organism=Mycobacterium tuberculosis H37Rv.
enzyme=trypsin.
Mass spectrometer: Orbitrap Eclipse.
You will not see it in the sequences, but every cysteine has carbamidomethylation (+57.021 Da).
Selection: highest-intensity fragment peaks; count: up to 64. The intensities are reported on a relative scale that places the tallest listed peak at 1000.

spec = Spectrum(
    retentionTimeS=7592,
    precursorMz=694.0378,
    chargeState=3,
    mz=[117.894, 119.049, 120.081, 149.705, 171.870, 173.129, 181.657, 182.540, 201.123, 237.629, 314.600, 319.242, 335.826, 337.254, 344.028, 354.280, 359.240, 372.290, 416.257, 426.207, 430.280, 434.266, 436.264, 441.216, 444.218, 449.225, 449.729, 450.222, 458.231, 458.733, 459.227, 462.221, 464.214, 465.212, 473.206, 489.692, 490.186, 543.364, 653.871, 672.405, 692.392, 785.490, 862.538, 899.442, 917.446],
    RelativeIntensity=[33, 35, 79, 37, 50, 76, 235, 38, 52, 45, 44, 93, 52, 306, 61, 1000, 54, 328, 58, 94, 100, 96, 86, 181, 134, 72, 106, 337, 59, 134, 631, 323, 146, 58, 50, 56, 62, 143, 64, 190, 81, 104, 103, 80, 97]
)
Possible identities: {"SLIQADIYDEFLELAAIR": 0.90}
PTMs: none
Formula: C95H150N22O30
Mass error: +1.3 ppm
From protein: Probable aldehyde dehydrogenase (Rv0458, P9WNY1)
Residues whose order the peaks leave open: S1-L2, I3-F11, A16-R18
Fragment ions:
F immonium 120.081
a2 173.129
b2 201.123
y3 359.240
y4 430.280
y5 543.364
y6 672.405
y7 785.490